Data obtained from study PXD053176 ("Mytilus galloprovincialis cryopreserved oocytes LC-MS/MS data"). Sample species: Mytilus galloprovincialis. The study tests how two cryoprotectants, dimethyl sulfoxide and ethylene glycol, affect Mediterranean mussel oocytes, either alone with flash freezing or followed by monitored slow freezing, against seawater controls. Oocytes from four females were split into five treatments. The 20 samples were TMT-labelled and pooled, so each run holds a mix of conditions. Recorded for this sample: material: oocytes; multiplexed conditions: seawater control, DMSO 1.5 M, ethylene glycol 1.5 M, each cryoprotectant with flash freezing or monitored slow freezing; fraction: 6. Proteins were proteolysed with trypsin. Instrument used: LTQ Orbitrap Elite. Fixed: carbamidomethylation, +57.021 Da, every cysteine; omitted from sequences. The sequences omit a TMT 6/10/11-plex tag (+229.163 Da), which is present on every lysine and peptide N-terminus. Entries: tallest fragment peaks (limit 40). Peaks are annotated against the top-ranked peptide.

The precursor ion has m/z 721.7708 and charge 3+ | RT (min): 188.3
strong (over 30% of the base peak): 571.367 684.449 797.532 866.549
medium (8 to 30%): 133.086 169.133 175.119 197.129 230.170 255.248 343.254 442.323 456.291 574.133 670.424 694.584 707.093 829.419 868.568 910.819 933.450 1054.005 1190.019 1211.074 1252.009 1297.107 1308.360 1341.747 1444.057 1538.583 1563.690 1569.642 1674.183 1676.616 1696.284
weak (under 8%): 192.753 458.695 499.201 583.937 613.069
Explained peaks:
ion	m/z
y1 +R	175.12
y4 +PAL	456.29
y6 +IT	670.42
y8 +PV	866.55
b1 +L	343.25
b2 +V	442.32
b3 +E	571.37
b4 +L	684.45
b5 +L	797.53
b6 +A	868.57
internal VP-CO	169.13
internal VP	197.13
intact tag	230.17
Top candidate: LVELLASNEVPVITPALR, 0.99
PTMs: only the fixed ones; Molecular formula: C96[13C]4H172N23[15N]O28; Calculated monoisotopic mass: 2162.2877 Da; Precursor mass error: +1.3 ppm; Matched intensity: 62%; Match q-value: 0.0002; Protein: Importin subunit alpha (MGAL_10B076265, A0A8B6CGX8); Protein positions: 288-305; Organism: Mytilus galloprovincialis; Measured neutral mass: 2162.291 Da